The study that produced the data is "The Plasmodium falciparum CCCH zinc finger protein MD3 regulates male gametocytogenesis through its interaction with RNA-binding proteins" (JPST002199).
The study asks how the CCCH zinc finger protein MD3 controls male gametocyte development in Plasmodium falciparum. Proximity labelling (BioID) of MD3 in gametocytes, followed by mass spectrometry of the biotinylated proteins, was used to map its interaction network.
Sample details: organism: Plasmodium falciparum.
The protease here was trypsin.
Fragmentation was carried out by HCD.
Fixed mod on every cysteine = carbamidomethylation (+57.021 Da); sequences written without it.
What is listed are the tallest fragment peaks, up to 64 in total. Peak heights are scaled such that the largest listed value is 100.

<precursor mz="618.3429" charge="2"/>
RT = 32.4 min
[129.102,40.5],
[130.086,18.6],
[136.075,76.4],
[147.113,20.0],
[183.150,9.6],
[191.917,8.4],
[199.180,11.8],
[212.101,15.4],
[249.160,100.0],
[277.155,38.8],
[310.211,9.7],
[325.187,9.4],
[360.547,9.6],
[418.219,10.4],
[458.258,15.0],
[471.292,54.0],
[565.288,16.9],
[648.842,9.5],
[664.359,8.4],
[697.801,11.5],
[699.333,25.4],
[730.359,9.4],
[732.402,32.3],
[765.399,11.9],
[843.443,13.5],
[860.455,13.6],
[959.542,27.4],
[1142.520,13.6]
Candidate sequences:
1) YIVQNFPNIK, confident
PTMs: none; Calculated monoisotopic mass: 1234.6710 Da; Error: +0.2 ppm; Bond coverage: 5 of 9; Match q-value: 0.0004; Neutral mass: 1234.671 Da; Order taken from the database: Y1-I2, N5-F6, P7-I9
Matched peaks:
129.102 → y1-H2O
130.086 → y1-NH3
136.075 → Y immonium
147.113 → y1
212.101 → internal PN
249.160 → a2
277.155 → b2
325.187 → internal PNI
471.292 → y4
732.402 → y6
765.399 → b6
843.443 → y7-NH3
860.455 → y7
959.542 → y8